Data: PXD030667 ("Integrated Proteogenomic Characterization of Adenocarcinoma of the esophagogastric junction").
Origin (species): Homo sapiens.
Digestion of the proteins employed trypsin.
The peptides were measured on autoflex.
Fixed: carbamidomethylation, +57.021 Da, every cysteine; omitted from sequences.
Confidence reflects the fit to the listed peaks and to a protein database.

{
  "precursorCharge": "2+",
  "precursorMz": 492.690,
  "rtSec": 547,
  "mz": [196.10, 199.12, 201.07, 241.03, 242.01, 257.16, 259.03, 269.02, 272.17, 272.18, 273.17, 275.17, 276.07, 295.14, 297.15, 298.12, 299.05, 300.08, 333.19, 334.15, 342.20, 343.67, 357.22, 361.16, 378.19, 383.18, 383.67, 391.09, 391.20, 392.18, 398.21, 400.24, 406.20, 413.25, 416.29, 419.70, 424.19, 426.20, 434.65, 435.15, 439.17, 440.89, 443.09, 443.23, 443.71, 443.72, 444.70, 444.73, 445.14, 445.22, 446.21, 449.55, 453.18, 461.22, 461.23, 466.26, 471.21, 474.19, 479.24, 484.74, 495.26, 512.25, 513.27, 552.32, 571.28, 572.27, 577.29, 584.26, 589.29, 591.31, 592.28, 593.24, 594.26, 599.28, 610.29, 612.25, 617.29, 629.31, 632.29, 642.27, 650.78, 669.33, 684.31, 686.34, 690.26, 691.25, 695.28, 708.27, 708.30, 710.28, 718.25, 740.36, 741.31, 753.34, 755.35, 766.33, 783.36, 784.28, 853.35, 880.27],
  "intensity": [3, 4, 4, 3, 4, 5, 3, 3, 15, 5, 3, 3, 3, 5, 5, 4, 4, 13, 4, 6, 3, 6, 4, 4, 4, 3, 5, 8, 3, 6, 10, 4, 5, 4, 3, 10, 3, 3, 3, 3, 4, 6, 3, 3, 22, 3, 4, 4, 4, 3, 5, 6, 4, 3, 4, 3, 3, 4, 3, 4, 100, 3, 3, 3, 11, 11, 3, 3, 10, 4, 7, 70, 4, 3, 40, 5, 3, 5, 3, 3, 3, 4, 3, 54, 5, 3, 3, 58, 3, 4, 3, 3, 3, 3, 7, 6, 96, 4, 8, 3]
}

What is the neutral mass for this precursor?
983.365 Da, found by subtracting 1.00728 from the m/z and multiplying the difference by 2.

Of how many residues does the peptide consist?
A total of 8 residues.

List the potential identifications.
1. MS[+79.9663]PQEGQK | confident

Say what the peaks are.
[(686.34, "y6"), (443.71, "prec-98^2"), (572.27, "y5-17"), (571.28, "y5-18"), (589.29, "y5"), (853.35, "y7"), (755.35, "y7-98"), (257.16, "y2-18"), (612.25, "b6-98"), (201.07, "b2-98"), (299.05, "b2"), (461.23, "y4"), (298.12, "b3-98"), (669.33, "y6-17"), (378.19, "y7-98^2"), (275.17, "y2"), (443.23, "y4-18")]

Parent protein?
E3 ubiquitin-protein ligase TRIM22 (TRIM22, Q8IYM9), residues 86 to 93.